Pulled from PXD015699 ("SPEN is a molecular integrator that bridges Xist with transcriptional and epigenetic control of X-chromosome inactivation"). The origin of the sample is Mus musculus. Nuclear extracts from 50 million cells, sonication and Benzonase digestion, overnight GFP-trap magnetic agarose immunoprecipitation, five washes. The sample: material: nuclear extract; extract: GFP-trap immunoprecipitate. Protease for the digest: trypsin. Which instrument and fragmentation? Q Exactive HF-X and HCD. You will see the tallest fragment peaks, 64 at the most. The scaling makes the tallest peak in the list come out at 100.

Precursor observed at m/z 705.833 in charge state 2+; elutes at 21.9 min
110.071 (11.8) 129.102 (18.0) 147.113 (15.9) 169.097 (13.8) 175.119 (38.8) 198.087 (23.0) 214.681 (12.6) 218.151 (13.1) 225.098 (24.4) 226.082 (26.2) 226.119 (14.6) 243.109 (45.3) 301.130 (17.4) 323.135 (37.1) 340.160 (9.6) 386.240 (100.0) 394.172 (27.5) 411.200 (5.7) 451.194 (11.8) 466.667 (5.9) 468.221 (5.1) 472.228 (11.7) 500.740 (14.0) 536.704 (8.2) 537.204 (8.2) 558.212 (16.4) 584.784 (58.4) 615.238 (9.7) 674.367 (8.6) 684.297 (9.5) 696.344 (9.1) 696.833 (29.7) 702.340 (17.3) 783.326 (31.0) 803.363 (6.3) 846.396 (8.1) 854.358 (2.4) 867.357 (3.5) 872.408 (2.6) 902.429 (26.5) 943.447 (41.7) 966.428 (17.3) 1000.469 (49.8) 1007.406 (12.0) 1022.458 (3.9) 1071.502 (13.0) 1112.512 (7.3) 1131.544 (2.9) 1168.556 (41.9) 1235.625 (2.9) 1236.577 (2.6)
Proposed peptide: QNPAGPGSSGGDPAAK [confident, 99%]
Mods: none; Monoisotopic mass: 1409.6535 Da; Explained intensity: 70%; Bond coverage: 9 of 15; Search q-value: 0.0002; Taxon: Mus musculus; Residues whose order the peaks leave open: Q1-N2, G7-S8, S9-D12, P13-A14
Peak labels: 129.102 y1-H2O, 147.113 y1, 169.097 internal-PA, 218.151 y2, 225.098 b2-H2O, 226.082 b2-NH3, 226.119 internal-PAG, 243.109 b2, 323.135 b3-NH3, 340.160 b3, 386.240 y4, 394.172 b4-NH3, 411.200 b4, 451.194 b5-NH3, 468.221 b5, 472.228 y11(2+), 500.740 y12(2+), 584.784 y14(2+), 696.833 p-H2O(2+), 702.340 y8, 846.396 y10, 943.447 y11, 1000.469 y12, 1007.406 b12-H2O, 1071.502 y13, 1168.556 y14